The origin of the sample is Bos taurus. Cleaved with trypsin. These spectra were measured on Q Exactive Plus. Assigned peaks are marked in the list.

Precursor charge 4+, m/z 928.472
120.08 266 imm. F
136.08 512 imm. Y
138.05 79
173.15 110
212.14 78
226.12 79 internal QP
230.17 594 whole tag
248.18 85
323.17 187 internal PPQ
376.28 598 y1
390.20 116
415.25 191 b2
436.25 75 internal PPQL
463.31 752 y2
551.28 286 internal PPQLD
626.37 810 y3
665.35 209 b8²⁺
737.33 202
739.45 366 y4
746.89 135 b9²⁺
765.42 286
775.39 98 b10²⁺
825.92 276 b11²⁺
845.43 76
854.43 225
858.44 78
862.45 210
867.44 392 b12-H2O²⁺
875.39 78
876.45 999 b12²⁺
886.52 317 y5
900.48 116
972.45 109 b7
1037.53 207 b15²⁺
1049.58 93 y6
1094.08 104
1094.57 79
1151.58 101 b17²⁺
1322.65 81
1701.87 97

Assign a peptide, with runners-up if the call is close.
(+229.16)-GQPESEDK(+229.16)YGTTPPQLDADSSYFLYSK(+229.16)
Confidence: very strong